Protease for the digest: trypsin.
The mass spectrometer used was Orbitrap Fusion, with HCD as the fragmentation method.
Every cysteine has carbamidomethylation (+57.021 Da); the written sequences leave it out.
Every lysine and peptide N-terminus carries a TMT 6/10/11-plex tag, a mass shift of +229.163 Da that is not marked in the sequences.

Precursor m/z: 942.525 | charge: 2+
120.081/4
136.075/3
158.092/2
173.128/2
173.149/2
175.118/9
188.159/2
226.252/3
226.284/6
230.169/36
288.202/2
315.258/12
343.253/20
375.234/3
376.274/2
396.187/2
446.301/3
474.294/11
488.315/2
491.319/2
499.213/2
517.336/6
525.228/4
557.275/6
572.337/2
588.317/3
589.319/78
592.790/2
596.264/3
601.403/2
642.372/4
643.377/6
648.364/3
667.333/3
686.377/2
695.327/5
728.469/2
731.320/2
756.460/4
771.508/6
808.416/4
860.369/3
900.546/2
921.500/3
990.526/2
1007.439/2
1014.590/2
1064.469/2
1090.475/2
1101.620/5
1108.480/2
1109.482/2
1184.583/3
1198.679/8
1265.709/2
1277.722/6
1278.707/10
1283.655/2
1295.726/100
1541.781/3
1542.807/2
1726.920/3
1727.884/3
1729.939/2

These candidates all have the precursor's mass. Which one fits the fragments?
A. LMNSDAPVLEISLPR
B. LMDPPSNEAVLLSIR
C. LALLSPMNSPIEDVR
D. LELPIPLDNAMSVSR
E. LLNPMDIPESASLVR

Option B.

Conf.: 99%
Peak annotations:
mz,ion
175.118,y1
288.202,y2
375.234,y3
488.315,y4
601.403,y5
771.508,y7
900.546,y8
1014.590,y9
1101.620,y10
1198.679,y11
1295.726,y12
648.364,y12^2
1541.781,y14
343.253,b1
474.294,b2
589.319,b3
686.377,b4
1184.583,b9
1283.655,b10
158.092,y1-17
1277.722,y12-18
1278.707,y12-17
315.258,a1
446.301,a2
396.187,int. PPSN
499.213,int. PSNEA
525.228,int. PPSNE
596.264,int. PPSNEA
230.169,cleaved tag